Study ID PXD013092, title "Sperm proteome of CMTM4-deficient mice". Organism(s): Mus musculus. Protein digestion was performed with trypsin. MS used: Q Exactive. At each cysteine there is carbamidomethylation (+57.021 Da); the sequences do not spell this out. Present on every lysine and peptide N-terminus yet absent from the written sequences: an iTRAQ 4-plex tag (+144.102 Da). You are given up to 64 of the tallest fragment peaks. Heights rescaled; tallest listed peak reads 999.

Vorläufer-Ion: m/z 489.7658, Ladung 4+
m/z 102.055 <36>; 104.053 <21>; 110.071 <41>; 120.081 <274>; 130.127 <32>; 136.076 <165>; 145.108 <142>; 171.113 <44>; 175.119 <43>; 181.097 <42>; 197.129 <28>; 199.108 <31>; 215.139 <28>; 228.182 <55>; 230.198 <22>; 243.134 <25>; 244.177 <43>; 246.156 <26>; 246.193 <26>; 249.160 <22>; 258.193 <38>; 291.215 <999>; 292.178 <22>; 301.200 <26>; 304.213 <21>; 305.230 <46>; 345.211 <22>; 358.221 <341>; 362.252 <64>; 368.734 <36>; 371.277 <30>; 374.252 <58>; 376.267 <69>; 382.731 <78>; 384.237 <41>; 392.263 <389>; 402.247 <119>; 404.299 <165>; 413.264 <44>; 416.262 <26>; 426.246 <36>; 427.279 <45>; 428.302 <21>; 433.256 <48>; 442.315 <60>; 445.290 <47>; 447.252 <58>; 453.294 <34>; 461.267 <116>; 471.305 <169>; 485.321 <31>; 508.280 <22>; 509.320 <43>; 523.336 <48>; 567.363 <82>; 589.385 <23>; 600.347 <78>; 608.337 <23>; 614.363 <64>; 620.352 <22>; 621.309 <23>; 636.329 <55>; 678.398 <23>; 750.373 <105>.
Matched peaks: y1 +K = 291.215; y2 +I = 404.299; y3 +Y = 567.363; b1 +V = 244.177; b2 +N = 358.221; b4 +MF = 636.329; b5 +N = 750.373; y4-NH3 = 678.398; a3 = 461.267; a4 = 608.337; int(PT-CO) = 171.113; int(PT-H2O) = 181.097; int(TL-H2O) = 197.129; int(PT) = 199.108; int(TL) = 215.139; int(LE) = 243.134; Imm-E = 102.055; Imm-M = 104.053; Imm-F = 120.081; Imm-Y = 136.076; whole tag = 145.108
Potential peptides:
1) VNMFNPTLEAQYIK (secure, 99%)
PTMs: only the fixed ones
Monoisotopic mass: 1955.0430 Da
Explained intensity: 55%
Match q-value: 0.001
Protein's organism: Mus musculus